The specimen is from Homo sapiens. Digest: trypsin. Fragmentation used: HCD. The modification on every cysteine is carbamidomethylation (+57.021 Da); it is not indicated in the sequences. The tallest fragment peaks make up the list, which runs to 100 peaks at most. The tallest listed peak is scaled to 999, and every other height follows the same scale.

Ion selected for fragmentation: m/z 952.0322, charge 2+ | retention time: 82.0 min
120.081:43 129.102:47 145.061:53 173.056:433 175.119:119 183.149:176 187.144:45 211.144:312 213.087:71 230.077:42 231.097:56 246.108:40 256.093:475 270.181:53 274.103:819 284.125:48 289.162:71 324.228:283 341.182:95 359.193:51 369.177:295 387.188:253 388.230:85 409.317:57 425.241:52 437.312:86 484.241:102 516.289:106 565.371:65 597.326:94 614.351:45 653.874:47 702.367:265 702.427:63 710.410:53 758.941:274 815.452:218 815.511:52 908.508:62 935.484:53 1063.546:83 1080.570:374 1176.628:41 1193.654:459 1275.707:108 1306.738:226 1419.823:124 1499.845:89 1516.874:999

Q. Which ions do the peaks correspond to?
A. 175.119 (y1); 289.162 (y2); 388.230 (y3); 516.289 (y4); 702.367 (y5); 815.452 (y6); 1080.570 (y8); 1193.654 (y9); 1306.738 (y10); 653.874 (y10^2+); 1419.823 (y11); 1516.874 (y12); 758.941 (y12^2+); 173.056 (b1); 274.103 (b2); 387.188 (b3); 484.241 (b4); 597.326 (b5); 710.410 (b6); 935.484 (y7-NH3); 1063.546 (y8-NH3); 1176.628 (y9-NH3); 1499.845 (y12-NH3); 256.093 (b2-H2O); 369.177 (b3-H2O); 145.061 (a1); 246.108 (a2); 359.193 (a3); 183.149 (internal LP-CO); 211.144 (internal LP); 324.228 (internal LPL); 437.312 (internal LPLL); 565.371 (internal PLLLQ); 702.427 (internal PLLLQH)

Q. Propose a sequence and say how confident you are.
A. (+43.01)-ETLPLLLQHLWQVNR
Assignment confidence: confident, 99%
Lower-ranked matches: none

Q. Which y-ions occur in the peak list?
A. y1, y2, y3, y4, y5, y6, y8, y9, y10, y11 and y12.

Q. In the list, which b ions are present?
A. b1, b2, b3, b4, b5 and b6.

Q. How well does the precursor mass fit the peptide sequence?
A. The expected m/z is 952.0311, making the error +1.2 ppm.